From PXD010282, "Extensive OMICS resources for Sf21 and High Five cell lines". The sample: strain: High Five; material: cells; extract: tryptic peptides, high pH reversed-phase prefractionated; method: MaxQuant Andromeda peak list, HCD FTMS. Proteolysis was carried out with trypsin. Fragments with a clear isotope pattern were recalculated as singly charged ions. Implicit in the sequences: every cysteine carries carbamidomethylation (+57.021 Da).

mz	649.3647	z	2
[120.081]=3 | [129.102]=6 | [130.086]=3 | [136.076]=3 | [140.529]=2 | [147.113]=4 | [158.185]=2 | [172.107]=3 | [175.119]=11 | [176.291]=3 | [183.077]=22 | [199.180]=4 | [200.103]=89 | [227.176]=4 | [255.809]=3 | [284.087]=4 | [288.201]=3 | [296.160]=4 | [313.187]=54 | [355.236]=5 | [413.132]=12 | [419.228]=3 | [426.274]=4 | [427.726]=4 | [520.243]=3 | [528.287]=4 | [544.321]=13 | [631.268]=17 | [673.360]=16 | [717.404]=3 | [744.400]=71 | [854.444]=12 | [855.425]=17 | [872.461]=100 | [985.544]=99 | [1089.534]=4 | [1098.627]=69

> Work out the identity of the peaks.
175.119,y1 +R
288.201,y2 +L
544.321,y4 +QQ
673.360,y5 +E
744.400,y6 +A
872.461,y7 +Q
985.544,y8 +L
1098.627,y9 +L
200.103,b2 +AQ
313.187,b3 +L
426.274,b4 +L
854.444,y7-H2O
855.425,y7-NH3
427.726,y7-H2O^2
183.077,b2-NH3
296.160,b3-NH3
172.107,a2
199.180,int LL-CO
227.176,int LL
355.236,int QLL

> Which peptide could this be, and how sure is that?
AQLLQAEQQLR [99%]

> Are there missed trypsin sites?
None were missed.

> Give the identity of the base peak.
m/z: 872.461 | Ion: y7 | Description: the last 7 residues (QAEQQLR), charge 1+

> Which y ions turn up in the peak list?
y1, y2, y4, y5, y6, y7, y8 and y9.